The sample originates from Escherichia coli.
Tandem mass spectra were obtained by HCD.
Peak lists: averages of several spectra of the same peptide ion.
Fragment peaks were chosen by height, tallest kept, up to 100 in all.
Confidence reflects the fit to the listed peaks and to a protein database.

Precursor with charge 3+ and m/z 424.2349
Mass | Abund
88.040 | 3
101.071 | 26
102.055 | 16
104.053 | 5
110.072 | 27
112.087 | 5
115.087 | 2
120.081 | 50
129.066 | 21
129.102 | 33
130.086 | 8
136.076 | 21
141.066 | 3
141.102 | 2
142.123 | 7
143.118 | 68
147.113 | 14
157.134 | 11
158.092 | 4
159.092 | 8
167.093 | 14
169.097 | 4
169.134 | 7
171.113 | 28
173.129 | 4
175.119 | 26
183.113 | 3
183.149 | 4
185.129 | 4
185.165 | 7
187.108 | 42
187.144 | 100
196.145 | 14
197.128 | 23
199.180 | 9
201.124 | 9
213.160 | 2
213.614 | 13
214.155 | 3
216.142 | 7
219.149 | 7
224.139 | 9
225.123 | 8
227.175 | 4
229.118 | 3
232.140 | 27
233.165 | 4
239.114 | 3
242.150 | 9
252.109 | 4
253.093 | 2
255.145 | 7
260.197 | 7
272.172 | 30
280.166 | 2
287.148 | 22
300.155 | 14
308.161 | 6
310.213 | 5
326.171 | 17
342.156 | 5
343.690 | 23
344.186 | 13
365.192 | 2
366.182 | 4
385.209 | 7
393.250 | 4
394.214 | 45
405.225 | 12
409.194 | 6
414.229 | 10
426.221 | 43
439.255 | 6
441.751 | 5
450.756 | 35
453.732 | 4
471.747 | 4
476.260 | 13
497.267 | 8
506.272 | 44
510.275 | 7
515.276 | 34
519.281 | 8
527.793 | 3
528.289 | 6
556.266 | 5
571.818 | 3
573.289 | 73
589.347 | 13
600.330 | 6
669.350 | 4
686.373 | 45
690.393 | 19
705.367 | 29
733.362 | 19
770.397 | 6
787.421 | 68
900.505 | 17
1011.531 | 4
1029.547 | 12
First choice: AGIELTLFHGRG
Certainty: 99%
PTMs: none
Molecular formula: C57H91N17O16
Theoretical neutral mass: 1269.6830 Da
Backbone bonds with an ion: 9 of 11
From protein: Phosphoenolpyruvate carboxylase (ppc, P00864)
Protein's organism: Escherichia coli
Order not fixed by the main ion series: H9-G10, R11-G12
Marked peaks: 573.289 y5 | 787.421 y7 | 143.118 internal GI-CO | 120.081 F immonium | 686.373 y6 | 394.214 y7++ | 506.272 y9-H2O++ | 426.221 y4 | 450.756 y8++ | 515.276 y9++ | 171.113 internal GI | 110.072 H immonium | 232.140 y2 | 101.071 a2 | 343.690 y6++ | 287.148 y5++ | 129.066 b2 | 900.505 y8 | 326.171 internal ELT-H2O | 102.055 E immonium | 300.155 internal GIE | 213.614 y4++ | 344.186 internal ELT | 1029.547 y9 | 224.139 b3-H2O | 242.150 b3 | 385.209 y7-H2O++ | 600.330 y11++ | 770.397 y7-NH3 | 409.194 y4-NH3 | 342.156 internal FHG | 556.266 y5-NH3 | 112.087 R-NH3 immonium | 441.751 y8-H2O++ | 1011.531 y9-H2O | 669.350 y6-NH3 | 571.818 y10++ | 214.155 a3